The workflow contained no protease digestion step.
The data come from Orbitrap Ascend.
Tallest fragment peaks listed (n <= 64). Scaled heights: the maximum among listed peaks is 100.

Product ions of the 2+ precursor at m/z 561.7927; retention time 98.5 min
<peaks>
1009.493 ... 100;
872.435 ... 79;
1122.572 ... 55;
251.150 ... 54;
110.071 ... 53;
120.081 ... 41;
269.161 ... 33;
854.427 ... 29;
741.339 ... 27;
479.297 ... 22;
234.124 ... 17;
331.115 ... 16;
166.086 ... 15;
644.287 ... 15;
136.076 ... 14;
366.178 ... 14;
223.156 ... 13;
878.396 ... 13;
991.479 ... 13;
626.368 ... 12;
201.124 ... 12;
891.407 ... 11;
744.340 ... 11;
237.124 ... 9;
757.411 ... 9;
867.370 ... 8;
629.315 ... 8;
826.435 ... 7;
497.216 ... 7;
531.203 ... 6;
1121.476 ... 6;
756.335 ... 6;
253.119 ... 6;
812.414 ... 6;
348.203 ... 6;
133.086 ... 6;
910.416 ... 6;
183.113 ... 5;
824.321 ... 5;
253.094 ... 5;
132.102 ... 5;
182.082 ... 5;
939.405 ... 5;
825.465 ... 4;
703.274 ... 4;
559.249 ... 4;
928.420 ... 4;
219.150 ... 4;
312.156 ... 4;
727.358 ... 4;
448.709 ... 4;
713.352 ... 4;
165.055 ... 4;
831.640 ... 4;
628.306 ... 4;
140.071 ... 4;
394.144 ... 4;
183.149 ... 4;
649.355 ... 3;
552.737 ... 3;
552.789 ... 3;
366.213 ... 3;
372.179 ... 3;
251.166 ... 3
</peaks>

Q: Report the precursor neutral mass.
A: 1121.571 Da [(m/z − 1.00728) × 2].

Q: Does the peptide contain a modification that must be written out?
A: None to report.

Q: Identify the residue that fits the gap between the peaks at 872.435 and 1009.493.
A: The two peaks differ by 137.058; this matches histidine (H), residue mass 137.059.

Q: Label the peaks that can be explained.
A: 132.102 is y(1) | 269.161 is y(2) | 479.297 is y(4) | 626.368 is y(5) | 757.411 is y(6) | 872.435 is y(7) | 1009.493 is y(8) | 251.150 is b(2) | 366.178 is b(3) | 497.216 is b(4) | 644.287 is b(5) | 741.339 is b(6) | 854.427 is b(7) | 991.479 is b(8) | 223.156 is a(2) | 826.435 is a(7) | 552.789 is precursor-H2O²⁺ | 1122.572 is precursor | 253.094 is HD internal | 348.203 is PLH internal | 394.144 is DMF internal | 531.203 is HDMF internal | 110.071 is H immonium | 120.081 is F immonium

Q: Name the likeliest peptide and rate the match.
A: IHDMFPLHL
Estimated probability: 99%

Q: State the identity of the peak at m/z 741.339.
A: At m/z 741.339: b(6), corresponding to the first 6 residues (IHDMFP), charge 1+.

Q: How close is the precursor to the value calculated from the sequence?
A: Calc. m/z 561.7919, error +1.5 ppm.